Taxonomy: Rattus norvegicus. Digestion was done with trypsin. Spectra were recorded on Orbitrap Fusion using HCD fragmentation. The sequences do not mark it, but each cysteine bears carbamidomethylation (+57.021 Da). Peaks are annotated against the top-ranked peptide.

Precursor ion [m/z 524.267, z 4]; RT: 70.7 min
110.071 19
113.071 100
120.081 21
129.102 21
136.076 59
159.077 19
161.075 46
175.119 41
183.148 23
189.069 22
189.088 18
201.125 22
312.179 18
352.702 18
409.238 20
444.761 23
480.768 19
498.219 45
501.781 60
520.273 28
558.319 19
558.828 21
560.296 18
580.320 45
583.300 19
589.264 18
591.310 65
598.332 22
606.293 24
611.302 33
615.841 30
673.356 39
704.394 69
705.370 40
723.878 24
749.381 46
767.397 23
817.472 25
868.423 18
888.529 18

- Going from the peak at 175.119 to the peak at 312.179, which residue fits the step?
  A residue mass of 137.059, that of histidine (H), matches the observed gap of 137.060.

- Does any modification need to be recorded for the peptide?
  No.

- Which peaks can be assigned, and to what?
  175.12 y1; 312.18 y2; 520.27 y4; 591.31 y5; 704.39 y6; 352.70 y6 2+; 817.47 y7; 409.24 y7 2+; 888.53 y8; 444.76 y8 2+; 501.78 y9 2+; 558.32 y10 2+; 615.84 y11 2+; 673.36 y12 2+; 723.88 y13 2+; 767.40 y14 2+; 583.30 y16 3+; 189.07 b2; 161.08 a2; 159.08 internal TG; 189.09 internal ST; 201.13 internal LS; 110.07 imm(H)

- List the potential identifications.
  1. GMTGTLSTDDLNALIAHAHR: 99%

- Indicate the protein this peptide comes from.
  MICOS complex subunit MIC60 (Immt, A6IA90), residues 370 to 389.

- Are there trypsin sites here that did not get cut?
  No missed sites.

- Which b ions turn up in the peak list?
  b2.